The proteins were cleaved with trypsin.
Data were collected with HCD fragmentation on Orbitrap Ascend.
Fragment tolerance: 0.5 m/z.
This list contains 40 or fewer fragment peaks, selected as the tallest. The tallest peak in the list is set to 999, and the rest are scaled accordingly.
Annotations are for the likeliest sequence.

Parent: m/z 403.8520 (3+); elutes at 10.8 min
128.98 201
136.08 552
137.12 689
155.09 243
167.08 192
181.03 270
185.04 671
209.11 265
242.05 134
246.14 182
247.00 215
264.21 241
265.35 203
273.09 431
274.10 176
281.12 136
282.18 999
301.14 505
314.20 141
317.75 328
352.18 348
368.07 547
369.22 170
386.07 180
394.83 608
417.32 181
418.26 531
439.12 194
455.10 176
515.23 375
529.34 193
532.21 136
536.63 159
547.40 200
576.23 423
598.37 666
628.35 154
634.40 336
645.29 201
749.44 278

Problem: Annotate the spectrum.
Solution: 185.04 = y1, 282.18 = y2, 418.26 = y3, 547.40 = y4, 634.40 = y5, 317.75 = y5++, 749.44 = y6, 455.10 = y7++, 536.63 = y8++, 301.14 = b2, 576.23 = b4, 167.08 = y1-H2O, 264.21 = y2-H2O, 529.34 = y4-H2O, 273.09 = a2, 136.08 = Imm-Y

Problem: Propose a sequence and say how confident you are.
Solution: HYC(+57.02)DSEK(+8.01)PR(+10.01), probability 0.99

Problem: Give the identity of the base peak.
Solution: At m/z 282.18: y2, corresponding to the last 2 residues (PR), charge 1+.